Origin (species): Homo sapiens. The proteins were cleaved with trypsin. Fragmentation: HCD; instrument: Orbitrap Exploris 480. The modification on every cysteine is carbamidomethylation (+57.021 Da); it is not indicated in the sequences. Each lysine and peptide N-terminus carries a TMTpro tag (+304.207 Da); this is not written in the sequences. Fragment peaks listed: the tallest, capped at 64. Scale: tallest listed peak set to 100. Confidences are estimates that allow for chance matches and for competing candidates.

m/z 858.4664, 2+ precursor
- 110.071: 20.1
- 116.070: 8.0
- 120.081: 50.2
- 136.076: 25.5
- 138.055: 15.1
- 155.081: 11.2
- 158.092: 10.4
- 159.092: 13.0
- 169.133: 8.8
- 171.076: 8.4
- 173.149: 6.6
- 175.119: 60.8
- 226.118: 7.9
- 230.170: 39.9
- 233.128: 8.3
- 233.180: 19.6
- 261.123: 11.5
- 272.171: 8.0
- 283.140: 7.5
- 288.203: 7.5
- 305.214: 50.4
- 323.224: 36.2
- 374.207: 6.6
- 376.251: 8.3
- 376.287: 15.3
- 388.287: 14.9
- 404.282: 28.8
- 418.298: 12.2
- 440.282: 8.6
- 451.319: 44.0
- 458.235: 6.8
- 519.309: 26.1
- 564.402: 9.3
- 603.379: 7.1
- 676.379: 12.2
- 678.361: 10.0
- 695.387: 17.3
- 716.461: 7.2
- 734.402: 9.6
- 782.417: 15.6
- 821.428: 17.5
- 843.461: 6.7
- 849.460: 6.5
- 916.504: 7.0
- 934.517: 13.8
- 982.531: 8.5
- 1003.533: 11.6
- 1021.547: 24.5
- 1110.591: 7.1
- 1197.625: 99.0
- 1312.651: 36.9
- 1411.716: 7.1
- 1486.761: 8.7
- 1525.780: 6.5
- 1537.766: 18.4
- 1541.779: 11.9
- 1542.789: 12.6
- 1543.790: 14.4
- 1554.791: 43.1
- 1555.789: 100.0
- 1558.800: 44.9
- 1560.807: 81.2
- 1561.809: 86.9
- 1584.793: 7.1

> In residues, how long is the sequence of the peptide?
The peptide has 12 residues.

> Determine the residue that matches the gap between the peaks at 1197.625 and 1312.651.
That is a gap of 115.026, so it matches asparagine (N) with deamidation (residue mass 115.027).

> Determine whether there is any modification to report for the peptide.
Yes, deamidation on N2.

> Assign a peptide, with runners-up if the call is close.
VN[Deamidated]SQSLSPYLFR, probability 99%

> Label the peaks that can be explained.
y10 (1197.63); y1 (175.12); intact tag (305.21); imm F (120.08); y11 (1312.65); b1 (404.28); b2 (519.31); imm Y (136.08); b7 (1021.55); b5 (821.43); y5 (695.39); y6 (782.42); a1 (376.29); b6 (934.52); b7-H2O (1003.53); y1-NH3 (158.09); y5-NH3 (678.36); b4 (734.40); y8 (982.53); y9 (1110.59); b6-H2O (916.50); int. PYL (374.21); prec-H2O^2 (849.46)